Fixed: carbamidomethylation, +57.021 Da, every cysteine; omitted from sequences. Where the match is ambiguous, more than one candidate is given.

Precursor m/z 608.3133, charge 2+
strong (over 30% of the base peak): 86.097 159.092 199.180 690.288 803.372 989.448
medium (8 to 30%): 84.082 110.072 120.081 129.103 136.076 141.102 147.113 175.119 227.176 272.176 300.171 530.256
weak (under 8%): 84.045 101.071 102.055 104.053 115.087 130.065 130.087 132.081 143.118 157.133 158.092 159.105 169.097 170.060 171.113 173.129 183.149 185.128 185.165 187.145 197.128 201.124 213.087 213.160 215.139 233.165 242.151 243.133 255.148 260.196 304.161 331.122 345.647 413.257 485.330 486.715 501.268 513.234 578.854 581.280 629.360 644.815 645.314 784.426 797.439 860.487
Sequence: LLWICPEER
Conf.: high
Modifications: only the fixed ones | Monoisotopic mass: 1214.6118 Da | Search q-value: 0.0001 | Source protein: VWA domain-containing protein (MXAN_3786, Q1D5V5) | Residues: 446-454 | Taxon: Myxococcus xanthus | Observed mass: 1214.612 Da | Residues the ladder does not order: P6-E7
Peak assignments: 175.119 [y1], 304.161 [y2], 530.256 [y4], 690.288 [y5], 345.647 [y5++], 803.372 [y6], 989.448 [y7], 227.176 [b2], 413.257 [b3], 158.092 [y1-NH3], 513.234 [y4-NH3], 486.715 [y7-NH3++], 199.180 [a2], 272.176 [int(LW-CO)], 300.171 [int(LW)], 84.045 [imm(E-H2O)], 86.097 [imm(L/I)], 102.055 [imm(E)], 159.092 [imm(W)]

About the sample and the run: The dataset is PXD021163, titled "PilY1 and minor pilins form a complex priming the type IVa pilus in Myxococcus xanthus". The biological source of the sample is Myxococcus xanthus DK 1622. Cleavage enzyme: trypsin. Instrument: Q Exactive.